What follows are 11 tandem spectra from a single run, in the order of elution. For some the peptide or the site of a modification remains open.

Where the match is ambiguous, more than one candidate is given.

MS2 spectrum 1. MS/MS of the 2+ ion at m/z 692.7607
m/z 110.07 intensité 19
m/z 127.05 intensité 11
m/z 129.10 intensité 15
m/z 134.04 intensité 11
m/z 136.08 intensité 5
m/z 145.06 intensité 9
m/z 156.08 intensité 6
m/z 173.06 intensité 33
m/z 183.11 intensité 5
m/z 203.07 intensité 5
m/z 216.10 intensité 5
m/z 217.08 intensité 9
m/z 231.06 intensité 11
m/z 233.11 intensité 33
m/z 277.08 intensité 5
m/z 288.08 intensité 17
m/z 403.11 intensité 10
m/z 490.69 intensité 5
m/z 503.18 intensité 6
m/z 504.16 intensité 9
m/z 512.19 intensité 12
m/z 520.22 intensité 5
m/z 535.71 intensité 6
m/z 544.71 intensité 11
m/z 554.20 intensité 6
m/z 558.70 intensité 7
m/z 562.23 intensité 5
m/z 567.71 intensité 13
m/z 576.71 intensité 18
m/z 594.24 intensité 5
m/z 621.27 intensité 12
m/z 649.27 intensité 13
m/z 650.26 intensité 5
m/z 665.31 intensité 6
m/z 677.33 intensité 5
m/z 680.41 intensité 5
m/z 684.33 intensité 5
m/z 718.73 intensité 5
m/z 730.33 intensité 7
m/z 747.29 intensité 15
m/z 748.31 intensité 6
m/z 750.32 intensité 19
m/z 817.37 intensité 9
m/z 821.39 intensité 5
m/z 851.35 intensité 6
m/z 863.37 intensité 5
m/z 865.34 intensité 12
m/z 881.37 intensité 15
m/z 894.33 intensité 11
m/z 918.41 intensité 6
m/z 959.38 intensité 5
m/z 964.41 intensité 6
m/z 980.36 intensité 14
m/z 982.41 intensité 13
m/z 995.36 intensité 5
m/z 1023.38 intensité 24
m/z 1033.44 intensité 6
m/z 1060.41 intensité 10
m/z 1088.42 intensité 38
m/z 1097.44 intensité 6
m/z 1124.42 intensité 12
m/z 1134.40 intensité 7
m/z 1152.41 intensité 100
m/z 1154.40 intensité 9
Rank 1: GDDDTSRM[Oxidation]EEVD, high, 99%
Calculated mass: 1383.5096 Da
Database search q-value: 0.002
Assignments: 134.04 -> y1, 145.06 -> a2, 173.06 -> b2, 203.07 -> int DD-CO, 217.08 -> int DT, 231.06 -> int DD, 233.11 -> y2, 277.08 -> int M[Oxidation]E, 288.08 -> b3, 403.11 -> b4, 503.18 -> b9-H2O^2+, 504.16 -> b5, 512.19 -> b9^2+, 520.22 -> int SRM[Oxidation]E, 562.23 -> int RM[Oxidation]EE, 567.71 -> b10-H2O^2+, 576.71 -> b10^2+, 747.29 -> b7, 817.37 -> y7-CH4SO, 881.37 -> y7, 894.33 -> b8, 964.41 -> y8-H2O, 982.41 -> y8, 1023.38 -> b9, 1033.44 -> y9-CH4SO, 1088.42 -> b10-CH4SO, 1097.44 -> y9, 1124.42 -> a10, 1134.40 -> b10-H2O, 1152.41 -> b10

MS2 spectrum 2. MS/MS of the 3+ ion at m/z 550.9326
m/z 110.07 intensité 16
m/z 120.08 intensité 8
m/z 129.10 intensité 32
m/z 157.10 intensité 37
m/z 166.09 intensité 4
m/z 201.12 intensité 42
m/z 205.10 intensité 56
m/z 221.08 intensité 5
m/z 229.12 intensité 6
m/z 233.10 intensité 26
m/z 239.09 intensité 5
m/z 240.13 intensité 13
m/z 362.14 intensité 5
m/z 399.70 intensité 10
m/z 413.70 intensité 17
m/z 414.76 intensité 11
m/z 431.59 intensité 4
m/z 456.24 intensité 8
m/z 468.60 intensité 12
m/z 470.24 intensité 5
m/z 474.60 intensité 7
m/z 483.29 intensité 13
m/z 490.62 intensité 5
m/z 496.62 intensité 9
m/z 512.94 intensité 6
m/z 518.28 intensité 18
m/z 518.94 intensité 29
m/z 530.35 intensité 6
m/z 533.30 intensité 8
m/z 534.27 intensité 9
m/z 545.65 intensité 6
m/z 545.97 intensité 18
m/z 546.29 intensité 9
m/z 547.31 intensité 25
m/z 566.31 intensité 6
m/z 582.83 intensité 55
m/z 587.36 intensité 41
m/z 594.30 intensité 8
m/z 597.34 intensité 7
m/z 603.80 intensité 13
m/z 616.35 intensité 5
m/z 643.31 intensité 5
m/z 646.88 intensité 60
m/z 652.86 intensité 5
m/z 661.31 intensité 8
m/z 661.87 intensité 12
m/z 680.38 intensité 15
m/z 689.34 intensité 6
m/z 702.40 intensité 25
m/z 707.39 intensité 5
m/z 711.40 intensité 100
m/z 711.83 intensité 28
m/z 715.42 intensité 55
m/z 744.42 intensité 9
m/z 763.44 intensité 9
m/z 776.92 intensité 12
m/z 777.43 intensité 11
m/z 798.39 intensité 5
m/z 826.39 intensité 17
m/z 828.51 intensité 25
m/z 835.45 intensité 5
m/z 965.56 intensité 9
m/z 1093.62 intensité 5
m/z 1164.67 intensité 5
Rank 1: DITDGNSEHLKREH, low, 60% or anything else, low, 40%
Assignments: 110.07 -> imm H, 201.12 -> a2, 229.12 -> b2, 603.80 -> y10^2+, 661.31 -> y11^2+, 711.83 -> y12^2+

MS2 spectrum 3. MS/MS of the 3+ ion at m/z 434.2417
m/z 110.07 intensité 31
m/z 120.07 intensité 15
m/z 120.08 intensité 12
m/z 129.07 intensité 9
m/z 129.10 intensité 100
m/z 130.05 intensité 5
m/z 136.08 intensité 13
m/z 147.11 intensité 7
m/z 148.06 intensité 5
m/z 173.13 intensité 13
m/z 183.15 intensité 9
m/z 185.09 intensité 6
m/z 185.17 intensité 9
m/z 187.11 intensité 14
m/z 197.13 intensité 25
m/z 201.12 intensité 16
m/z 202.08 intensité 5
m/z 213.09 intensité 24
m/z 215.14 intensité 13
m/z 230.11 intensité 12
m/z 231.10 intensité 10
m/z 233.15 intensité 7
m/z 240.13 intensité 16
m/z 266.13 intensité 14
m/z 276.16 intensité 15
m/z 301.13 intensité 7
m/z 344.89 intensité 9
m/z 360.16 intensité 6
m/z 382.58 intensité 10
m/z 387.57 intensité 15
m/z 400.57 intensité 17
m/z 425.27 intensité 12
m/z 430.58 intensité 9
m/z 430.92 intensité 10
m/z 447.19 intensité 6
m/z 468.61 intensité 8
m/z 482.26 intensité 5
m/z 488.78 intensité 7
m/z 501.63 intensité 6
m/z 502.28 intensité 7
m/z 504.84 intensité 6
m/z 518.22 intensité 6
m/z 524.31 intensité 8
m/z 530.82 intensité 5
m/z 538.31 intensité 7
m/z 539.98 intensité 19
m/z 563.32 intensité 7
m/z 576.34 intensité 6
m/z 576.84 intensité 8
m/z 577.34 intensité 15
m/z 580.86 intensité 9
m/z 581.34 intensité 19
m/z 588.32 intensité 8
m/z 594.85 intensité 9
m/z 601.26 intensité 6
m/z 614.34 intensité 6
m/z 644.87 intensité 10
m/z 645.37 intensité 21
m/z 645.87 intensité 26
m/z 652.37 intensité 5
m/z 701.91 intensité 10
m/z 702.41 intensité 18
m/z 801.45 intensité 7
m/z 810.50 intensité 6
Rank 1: ELEKVANQIKE, fairly high, 90%
Calculated mass: 1299.7034 Da
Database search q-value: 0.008
Assignments: 130.05 -> y1-H2O, 148.06 -> y1, 215.14 -> a2, 276.16 -> y2, 482.26 -> b4-H2O, 577.34 -> b10^2+, 581.34 -> b5-H2O, 652.37 -> b6-H2O, 801.45 -> y7

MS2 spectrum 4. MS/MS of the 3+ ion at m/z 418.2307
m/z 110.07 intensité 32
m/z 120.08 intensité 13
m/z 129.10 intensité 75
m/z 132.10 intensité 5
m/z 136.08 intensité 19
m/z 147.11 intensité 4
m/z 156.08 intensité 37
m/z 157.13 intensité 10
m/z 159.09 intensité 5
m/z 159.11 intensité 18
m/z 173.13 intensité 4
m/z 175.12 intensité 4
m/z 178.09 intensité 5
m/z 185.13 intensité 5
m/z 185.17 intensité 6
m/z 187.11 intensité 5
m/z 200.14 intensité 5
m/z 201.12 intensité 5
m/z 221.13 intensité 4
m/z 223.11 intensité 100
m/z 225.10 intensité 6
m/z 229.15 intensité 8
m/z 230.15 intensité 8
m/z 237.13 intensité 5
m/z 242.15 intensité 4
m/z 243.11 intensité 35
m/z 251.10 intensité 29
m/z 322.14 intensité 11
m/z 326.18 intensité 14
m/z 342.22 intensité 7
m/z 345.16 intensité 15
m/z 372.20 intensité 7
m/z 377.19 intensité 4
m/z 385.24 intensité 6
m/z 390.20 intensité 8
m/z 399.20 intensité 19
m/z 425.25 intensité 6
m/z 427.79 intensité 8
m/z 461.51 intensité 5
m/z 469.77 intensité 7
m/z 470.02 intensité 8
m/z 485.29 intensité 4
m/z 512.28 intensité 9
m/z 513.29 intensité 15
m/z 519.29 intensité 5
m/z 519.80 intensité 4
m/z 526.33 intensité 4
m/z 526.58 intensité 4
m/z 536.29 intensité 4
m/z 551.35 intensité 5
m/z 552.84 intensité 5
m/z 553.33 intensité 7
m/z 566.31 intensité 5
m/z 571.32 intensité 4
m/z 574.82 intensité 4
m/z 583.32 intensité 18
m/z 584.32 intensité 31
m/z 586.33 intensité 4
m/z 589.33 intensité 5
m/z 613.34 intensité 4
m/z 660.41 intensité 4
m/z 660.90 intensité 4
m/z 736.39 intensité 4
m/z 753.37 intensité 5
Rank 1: SQRITNQVHGL, fairly high, 90%
Calculated mass: 1251.6684 Da
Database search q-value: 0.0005
Assignments: 110.07 -> imm H, 132.10 -> y1, 178.09 -> b3-NH3^2+, 326.18 -> y3, 372.20 -> b3, 425.25 -> y4, 485.29 -> b4, 519.29 -> y9^2+, 536.29 -> y5-NH3, 574.82 -> y10-NH3^2+, 583.32 -> y10^2+, 586.33 -> b5

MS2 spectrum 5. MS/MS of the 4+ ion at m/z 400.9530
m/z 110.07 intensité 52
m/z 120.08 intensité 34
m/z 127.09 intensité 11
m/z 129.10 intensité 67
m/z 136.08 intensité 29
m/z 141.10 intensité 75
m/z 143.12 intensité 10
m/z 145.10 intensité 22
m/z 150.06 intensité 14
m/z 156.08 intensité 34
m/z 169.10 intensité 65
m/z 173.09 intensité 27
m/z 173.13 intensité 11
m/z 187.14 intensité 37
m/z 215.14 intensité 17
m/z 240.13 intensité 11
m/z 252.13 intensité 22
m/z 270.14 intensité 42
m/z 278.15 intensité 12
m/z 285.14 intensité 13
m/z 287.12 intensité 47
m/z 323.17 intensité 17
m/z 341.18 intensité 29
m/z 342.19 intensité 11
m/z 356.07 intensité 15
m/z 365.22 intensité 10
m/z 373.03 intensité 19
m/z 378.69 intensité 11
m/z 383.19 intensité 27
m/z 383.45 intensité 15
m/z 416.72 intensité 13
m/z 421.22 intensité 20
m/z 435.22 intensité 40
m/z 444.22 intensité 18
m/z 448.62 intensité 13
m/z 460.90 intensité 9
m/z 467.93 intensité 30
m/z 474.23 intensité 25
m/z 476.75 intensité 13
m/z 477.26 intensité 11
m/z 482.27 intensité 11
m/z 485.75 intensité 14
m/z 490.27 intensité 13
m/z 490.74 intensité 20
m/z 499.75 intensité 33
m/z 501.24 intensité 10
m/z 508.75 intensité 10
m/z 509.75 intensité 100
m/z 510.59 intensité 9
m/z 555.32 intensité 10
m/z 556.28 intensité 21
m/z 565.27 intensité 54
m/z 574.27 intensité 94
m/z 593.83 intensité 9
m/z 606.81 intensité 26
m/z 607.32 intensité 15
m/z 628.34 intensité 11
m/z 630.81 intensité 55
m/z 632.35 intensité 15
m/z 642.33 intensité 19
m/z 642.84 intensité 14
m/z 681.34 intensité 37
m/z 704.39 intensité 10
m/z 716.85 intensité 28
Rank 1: APATLEADRGGKFHM, high, 99%
Calculated mass: 1599.7828 Da
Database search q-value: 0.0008
Assignments: 110.07 -> imm H, 120.08 -> imm F, 141.10 -> a2, 145.10 -> int AT-CO, 150.06 -> y1, 169.10 -> b2, 173.09 -> int AT, 187.14 -> int TL-CO, 215.14 -> int TL, 240.13 -> b3, 252.13 -> int PAT-H2O, 270.14 -> int PAT, 278.15 -> y7^3+, 285.14 -> int FH, 287.12 -> y2, 323.17 -> b4-H2O, 341.18 -> b4, 383.19 -> y14^4+, 383.45 -> y14^4+ isotope, 416.72 -> y7^2+, 474.23 -> y8^2+, 509.75 -> y9^2+, 510.59 -> y14^3+, 565.27 -> y10-H2O^2+, 574.27 -> y10^2+, 630.81 -> y11^2+, 681.34 -> y12^2+, 716.85 -> y13^2+

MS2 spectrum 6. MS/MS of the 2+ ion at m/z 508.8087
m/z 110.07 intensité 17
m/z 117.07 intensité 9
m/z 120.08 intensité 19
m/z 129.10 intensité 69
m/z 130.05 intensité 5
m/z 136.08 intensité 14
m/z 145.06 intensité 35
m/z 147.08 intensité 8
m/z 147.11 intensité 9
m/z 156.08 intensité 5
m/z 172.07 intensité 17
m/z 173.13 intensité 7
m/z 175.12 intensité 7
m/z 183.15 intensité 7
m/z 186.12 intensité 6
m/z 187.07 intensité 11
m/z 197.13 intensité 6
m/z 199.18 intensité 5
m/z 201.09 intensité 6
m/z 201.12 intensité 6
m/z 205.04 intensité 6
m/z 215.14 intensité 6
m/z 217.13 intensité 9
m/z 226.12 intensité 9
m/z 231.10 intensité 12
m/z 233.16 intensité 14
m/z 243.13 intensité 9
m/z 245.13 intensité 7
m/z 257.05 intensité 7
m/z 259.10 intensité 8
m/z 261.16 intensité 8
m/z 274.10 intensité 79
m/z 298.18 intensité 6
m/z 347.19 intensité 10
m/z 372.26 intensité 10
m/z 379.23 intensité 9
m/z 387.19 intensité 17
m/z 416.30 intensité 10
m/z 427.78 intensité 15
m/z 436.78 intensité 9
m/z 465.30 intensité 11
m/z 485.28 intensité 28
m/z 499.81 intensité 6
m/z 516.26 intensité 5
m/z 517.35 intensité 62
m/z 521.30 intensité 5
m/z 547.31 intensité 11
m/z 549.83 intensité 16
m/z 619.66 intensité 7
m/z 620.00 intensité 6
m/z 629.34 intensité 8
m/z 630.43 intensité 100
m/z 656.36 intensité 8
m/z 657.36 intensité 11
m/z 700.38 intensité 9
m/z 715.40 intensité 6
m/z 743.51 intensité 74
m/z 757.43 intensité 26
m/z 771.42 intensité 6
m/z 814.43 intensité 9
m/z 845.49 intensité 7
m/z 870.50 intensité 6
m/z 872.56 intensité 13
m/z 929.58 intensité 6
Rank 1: SGELLTRLK, high, 99%
Calculated mass: 1015.6026 Da
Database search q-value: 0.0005
Assignments: 117.07 -> a2, 129.10 -> y1-H2O, 145.06 -> b2, 147.11 -> y1, 187.07 -> int GE, 197.13 -> int LT-H2O, 215.14 -> int LT, 243.13 -> int EL, 274.10 -> b3, 372.26 -> y6^2+, 387.19 -> b4, 416.30 -> y3, 427.78 -> y7-H2O^2+, 436.78 -> y7^2+, 465.30 -> y8^2+, 499.81 -> precursor-H2O^2+, 517.35 -> y4, 630.43 -> y5, 743.51 -> y6, 870.50 -> b8, 872.56 -> y7, 929.58 -> y8

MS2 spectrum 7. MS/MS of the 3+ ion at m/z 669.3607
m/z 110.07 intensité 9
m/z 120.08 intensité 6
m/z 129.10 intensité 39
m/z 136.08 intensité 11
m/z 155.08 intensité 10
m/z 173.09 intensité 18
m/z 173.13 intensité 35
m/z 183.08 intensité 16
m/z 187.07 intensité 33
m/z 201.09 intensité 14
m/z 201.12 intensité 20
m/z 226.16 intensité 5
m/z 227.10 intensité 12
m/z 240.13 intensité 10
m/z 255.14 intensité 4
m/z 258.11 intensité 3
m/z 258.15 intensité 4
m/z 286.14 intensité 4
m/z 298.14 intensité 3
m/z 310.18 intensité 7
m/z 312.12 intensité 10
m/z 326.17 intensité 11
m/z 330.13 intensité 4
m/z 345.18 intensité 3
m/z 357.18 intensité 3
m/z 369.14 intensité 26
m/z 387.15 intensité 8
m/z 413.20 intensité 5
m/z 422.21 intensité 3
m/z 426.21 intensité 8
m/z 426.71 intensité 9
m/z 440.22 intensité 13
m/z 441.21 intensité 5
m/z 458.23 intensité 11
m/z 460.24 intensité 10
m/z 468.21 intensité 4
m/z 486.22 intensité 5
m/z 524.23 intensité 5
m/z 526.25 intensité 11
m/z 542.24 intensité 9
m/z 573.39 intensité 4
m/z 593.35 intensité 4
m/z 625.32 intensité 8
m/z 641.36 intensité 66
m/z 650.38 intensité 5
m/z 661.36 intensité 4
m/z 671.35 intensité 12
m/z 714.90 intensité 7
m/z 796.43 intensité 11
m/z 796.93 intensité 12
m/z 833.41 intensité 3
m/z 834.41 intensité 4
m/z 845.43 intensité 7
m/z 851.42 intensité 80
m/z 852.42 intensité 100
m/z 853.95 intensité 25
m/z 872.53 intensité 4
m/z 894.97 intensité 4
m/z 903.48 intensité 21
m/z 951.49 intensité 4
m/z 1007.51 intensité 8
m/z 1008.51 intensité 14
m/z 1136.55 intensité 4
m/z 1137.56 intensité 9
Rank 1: SLVDYENANKALDKARAK, high, 99%
Calculated mass: 2005.0593 Da
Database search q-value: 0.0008
Assignments: 129.10 -> y1-H2O, 136.08 -> imm Y, 173.13 -> a2, 201.12 -> b2, 573.39 -> y5, 593.35 -> y11^2+, 650.38 -> y12^2+, 714.90 -> y13^2+, 796.43 -> y14^2+, 796.93 -> y14^2+ isotope, 845.43 -> y15-NH3^2+, 853.95 -> y15^2+, 872.53 -> y8, 894.97 -> b16^2+, 903.48 -> y16^2+
Probably co-isolated: EAEGVPEVSEKY, charge 2, m/z 668.82; its peaks: 201.09 -> b2, 310.18 -> y2, 330.13 -> b3, 387.15 -> b4, 486.22 -> b5, 526.25 -> y4, 625.32 -> y5, 851.42 -> y7, 1007.51 -> y9, 1136.55 -> y10

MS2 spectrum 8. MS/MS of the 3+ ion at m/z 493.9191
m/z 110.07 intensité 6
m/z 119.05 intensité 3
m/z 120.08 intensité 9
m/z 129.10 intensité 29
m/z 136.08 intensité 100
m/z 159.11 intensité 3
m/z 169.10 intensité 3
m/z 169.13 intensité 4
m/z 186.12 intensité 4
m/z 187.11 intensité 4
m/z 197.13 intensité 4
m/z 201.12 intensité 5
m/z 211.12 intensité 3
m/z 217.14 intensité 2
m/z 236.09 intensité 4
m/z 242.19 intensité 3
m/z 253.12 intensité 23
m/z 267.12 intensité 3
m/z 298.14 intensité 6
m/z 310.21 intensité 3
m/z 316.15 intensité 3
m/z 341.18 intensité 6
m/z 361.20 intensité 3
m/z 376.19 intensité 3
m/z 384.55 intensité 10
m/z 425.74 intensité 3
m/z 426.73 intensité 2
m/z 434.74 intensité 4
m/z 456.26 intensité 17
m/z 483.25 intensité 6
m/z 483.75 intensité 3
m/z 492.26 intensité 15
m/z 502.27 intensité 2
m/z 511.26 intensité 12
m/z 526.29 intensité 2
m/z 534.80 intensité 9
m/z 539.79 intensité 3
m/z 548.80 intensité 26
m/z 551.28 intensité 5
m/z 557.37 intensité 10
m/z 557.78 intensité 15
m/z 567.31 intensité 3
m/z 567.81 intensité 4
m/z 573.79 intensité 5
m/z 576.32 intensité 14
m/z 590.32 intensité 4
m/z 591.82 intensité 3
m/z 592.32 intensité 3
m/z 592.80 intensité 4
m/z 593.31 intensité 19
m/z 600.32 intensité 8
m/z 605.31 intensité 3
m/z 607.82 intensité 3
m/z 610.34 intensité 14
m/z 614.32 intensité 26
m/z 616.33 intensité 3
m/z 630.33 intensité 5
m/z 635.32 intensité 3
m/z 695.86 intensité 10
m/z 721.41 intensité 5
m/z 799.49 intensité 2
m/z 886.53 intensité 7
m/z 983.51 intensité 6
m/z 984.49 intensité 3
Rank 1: ARLDHKFDLMYA, high, 99%
Calculated mass: 1478.7340 Da
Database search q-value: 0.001
Assignments: 110.07 -> imm H, 120.08 -> imm F, 136.08 -> imm Y, 211.12 -> b2-NH3, 253.12 -> y2, 376.19 -> int FDL, 425.74 -> b7-H2O^2+, 434.74 -> b7^2+, 456.26 -> b4, 483.25 -> b8-H2O^2+, 483.75 -> b8-NH3^2+, 492.26 -> b8^2+, 539.79 -> b9-H2O^2+, 548.80 -> b9^2+, 593.31 -> b5, 605.31 -> b10-H2O^2+, 614.32 -> b10^2+, 695.86 -> b11^2+, 721.41 -> b6, 983.51 -> b8

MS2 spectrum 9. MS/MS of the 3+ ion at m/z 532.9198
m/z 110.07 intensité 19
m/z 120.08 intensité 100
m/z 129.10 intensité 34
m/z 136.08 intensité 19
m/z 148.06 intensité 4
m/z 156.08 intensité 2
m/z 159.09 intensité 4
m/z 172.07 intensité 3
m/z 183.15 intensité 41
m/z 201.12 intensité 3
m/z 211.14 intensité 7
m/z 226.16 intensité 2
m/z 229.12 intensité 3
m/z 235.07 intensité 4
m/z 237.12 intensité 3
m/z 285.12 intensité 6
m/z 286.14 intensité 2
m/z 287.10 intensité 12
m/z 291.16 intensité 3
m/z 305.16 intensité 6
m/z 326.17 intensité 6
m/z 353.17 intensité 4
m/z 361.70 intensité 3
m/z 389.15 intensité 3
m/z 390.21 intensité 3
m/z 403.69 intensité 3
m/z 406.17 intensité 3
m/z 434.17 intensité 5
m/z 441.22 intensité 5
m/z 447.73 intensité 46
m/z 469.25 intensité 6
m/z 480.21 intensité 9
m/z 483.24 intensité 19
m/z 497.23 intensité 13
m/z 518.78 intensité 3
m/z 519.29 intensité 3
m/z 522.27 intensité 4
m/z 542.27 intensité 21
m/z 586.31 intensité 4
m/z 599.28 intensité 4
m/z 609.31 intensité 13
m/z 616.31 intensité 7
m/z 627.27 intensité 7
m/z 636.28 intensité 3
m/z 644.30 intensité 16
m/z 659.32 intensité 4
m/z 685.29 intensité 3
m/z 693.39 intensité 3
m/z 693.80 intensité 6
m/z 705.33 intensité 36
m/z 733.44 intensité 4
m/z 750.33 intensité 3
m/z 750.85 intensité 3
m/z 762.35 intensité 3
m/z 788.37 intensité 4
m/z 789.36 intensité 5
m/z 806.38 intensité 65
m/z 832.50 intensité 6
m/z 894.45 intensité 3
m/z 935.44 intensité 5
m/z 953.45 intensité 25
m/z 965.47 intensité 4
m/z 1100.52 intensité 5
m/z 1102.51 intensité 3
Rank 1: PIDGNFFTYTRHE, high, 99%
Calculated mass: 1595.7369 Da
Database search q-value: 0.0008
Assignments: 110.07 -> imm H, 120.08 -> imm F, 136.08 -> imm Y, 148.06 -> y1, 172.07 -> int GN, 183.15 -> a2, 201.12 -> int ID-CO, 211.14 -> b2, 229.12 -> int ID, 285.12 -> y2, 286.14 -> int IDG, 287.10 -> int DGN, 326.17 -> b3, 353.17 -> y5^2+, 403.69 -> y6^2+, 434.17 -> int DGNF, 441.22 -> y3, 480.21 -> b5-NH3, 497.23 -> b5, 522.27 -> int TYTR, 542.27 -> y4, 616.31 -> a6, 627.27 -> b6-NH3, 644.30 -> b6, 685.29 -> y11-NH3^2+, 693.80 -> y11^2+, 705.33 -> y5, 788.37 -> y6-H2O, 789.36 -> y6-NH3, 806.38 -> y6, 935.44 -> y7-H2O, 953.45 -> y7, 1100.52 -> y8

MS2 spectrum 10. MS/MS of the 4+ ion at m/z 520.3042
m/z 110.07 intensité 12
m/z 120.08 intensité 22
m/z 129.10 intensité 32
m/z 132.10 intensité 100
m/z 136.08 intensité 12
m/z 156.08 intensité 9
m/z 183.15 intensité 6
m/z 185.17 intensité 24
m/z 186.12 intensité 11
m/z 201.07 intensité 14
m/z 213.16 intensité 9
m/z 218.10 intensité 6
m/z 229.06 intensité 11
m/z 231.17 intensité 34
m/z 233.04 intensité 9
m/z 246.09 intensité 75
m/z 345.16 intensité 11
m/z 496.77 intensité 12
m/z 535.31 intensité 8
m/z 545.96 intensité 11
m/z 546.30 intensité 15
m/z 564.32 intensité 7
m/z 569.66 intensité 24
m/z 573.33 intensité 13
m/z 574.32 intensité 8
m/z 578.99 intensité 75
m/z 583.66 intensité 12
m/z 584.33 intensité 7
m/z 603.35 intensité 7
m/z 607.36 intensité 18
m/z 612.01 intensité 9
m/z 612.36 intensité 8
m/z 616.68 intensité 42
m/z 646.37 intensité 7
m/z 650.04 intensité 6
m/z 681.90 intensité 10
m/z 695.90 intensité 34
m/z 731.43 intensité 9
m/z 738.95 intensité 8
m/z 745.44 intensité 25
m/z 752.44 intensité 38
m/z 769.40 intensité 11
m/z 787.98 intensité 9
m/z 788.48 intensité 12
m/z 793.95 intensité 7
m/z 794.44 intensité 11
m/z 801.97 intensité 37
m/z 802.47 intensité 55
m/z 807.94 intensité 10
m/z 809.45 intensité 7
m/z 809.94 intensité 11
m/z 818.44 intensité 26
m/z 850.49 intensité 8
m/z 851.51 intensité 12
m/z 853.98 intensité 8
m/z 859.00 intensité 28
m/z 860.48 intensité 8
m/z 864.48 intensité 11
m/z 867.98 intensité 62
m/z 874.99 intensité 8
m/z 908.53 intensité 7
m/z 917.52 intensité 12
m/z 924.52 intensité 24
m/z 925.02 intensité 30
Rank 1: MNVGKARGFFKKGDVVIVL, fairly high, 90%
Calculated mass: 2077.1870 Da
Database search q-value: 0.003
Assignments: 120.08 -> imm F, 132.10 -> y1, 186.12 -> int GK, 213.16 -> y2-H2O, 218.10 -> a2, 229.06 -> b2-NH3, 231.17 -> y2, 246.09 -> b2, 345.16 -> b3, 545.96 -> b15^3+, 546.30 -> b15^3+ isotope, 578.99 -> b16^3+, 616.68 -> b17^3+, 818.44 -> b15^2+, 867.98 -> b16^2+, 924.52 -> b17^2+, 925.02 -> b17^2+ isotope

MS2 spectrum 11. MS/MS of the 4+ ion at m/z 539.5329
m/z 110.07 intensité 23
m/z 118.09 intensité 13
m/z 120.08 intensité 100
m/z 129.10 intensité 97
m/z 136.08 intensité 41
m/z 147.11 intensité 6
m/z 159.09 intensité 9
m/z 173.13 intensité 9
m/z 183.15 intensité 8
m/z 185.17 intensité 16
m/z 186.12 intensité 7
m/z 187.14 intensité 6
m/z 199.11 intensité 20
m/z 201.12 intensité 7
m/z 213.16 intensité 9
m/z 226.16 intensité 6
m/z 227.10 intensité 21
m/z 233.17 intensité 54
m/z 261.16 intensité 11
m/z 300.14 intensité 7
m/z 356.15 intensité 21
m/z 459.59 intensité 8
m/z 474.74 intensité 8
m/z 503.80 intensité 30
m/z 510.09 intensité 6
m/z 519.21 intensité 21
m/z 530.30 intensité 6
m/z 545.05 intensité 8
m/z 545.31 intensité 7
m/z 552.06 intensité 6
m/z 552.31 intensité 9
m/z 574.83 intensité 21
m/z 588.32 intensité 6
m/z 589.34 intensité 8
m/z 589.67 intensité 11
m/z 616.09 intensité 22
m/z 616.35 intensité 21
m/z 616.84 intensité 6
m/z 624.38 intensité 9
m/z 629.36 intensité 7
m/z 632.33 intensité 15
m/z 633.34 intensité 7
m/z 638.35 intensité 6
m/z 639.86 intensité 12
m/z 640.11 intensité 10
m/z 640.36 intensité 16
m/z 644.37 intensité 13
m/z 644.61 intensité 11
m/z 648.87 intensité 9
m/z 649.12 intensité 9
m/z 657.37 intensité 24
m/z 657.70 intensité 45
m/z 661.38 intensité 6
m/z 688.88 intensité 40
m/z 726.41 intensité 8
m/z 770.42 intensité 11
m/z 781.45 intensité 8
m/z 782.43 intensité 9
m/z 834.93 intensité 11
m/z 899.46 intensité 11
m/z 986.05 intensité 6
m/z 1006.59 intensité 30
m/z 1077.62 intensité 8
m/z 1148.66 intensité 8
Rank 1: FLPEEYPMAAPKVRFMTK, high, 99%
Calculated mass: 2154.1006 Da
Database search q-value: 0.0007
Assignments: 120.08 -> imm F, 129.10 -> y1-H2O, 136.08 -> imm Y, 147.11 -> y1, 199.11 -> int PE-CO, 226.16 -> int PK, 227.10 -> int PE, 233.17 -> a2, 261.16 -> b2, 300.14 -> int PMA, 356.15 -> int PEE, 459.59 -> y12^3+, 503.80 -> y8^2+, 519.21 -> int PEEY, 574.83 -> y10^2+, 632.33 -> y16^3+, 640.36 -> y11^2+, 688.88 -> y12^2+, 770.42 -> y13^2+, 781.45 -> y6, 834.93 -> y14^2+, 899.46 -> y15^2+, 1006.59 -> y8, 1077.62 -> y9, 1148.66 -> y10

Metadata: The study's record names Escherichia coli and Homo sapiens. Recorded for this sample: strain: A549; material: cells. No protease step here; the peptides were measured undigested. Acquired on Orbitrap Exploris 480 with HCD.